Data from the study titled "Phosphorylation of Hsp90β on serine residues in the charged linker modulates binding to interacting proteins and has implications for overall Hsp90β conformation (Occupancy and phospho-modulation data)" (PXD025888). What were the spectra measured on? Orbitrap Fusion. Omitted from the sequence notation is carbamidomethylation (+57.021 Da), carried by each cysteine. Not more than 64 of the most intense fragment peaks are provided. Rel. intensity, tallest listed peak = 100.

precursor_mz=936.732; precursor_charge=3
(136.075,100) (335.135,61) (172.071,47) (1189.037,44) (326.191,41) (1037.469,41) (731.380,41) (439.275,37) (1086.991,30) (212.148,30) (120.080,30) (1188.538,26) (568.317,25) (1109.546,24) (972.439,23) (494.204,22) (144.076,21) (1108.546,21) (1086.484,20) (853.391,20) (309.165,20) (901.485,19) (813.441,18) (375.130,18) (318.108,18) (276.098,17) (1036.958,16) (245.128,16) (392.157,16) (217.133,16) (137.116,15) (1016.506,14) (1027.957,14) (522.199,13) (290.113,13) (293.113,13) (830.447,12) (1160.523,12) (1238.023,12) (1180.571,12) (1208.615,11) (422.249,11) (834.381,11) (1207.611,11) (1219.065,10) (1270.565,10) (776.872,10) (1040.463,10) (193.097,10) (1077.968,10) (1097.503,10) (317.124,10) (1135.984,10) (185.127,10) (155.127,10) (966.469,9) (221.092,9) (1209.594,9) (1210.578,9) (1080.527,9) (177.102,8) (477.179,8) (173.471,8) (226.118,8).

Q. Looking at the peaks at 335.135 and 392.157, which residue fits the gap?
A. The step is 57.022; glycine (G) has residue mass 57.021 and matches it.

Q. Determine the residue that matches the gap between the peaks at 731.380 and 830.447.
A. The interval measures 99.067 and matches valine (V), residue mass 99.068.

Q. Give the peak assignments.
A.
- y(1) +K(+8), 155.127
- y(2) +G, 212.148
- y(3) +N, 326.191
- y(4) +L, 439.275
- y(5) +E, 568.317
- y(6) +Y, 731.380
- y(7) +V, 830.447
- y(8) +A, 901.485
- y(9) +D, 1016.506
- b(2) +NG, 172.071
- b(3) +Y, 335.135
- b(4) +G, 392.157
- y(1)-H2O, 137.116
- y(3)-NH3, 309.165
- y(4)-NH3, 422.249
- y(14)-H3PO4²⁺, 776.872
- y(15)-H3PO4²⁺, 834.381
- y(17)-H3PO4²⁺, 972.439
- y(18)-H3PO4²⁺, 1036.958
- y(21)-H3PO4²⁺, 1188.538
- b(3)-H2O, 317.124
- b(3)-NH3, 318.108
- b(4)-NH3, 375.130
- b(5)-NH3, 522.199
- a(2), 144.076
- int. GY-CO, 193.097
- int. GY, 221.092
- int. YE, 293.113
- immonium F, 120.080
- immonium Y, 136.075
- y(21)-H3PO4²⁺ M+1, 1189.037

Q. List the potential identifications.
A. {"NGYGFVEFEDS(ph)R(+10)DADDAVYELNGK(+8)": 0.99}